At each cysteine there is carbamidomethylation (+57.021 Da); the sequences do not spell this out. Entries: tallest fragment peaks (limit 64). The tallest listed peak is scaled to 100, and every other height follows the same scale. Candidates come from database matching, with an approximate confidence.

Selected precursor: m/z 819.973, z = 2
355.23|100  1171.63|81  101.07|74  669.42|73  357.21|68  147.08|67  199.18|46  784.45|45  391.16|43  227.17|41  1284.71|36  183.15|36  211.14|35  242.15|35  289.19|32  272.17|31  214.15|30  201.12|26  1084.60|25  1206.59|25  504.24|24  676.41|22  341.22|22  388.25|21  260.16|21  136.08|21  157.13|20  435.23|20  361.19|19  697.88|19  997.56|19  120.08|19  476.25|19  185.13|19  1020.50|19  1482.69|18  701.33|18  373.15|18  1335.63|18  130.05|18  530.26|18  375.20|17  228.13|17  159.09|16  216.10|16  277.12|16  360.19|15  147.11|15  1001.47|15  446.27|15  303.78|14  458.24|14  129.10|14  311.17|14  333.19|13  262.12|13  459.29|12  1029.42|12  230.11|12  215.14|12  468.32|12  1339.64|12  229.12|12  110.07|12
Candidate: LIQISSNVDPLAVAAK
Probability: 99%
Elemental formula: C73H127N19O23 | Monoisotopic mass: 1637.9352 Da | Intensity explained: 43% | Bond coverage: 11 of 15 | Observed mass: 1637.931 Da | Specificity: one end was not made by the enzyme | Order not shown by the fragments: N7-V8, P10-L11
Assigned peaks: 101.07 -> imm. Q, 129.10 -> y1-H2O, 147.11 -> y1, 199.18 -> a2, 201.12 -> y2-NH3, 227.17 -> b2, 242.15 -> int. AVA, 289.19 -> y3, 355.23 -> b3, 388.25 -> y4, 459.29 -> y5, 468.32 -> b4, 669.42 -> y7, 697.88 -> y14-H2O++, 784.45 -> y8, 997.56 -> y10, 1084.60 -> y11, 1171.63 -> y12, 1284.71 -> y13

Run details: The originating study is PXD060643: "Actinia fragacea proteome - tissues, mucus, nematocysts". Organism of origin: Actinia fragacea. Experimental condition: extract: SDT buffer protein extract, trypsin digest. Peptides were produced with trypsin as the protease. The instrument in this experiment was Q Exactive HF; ions were fragmented by HCD.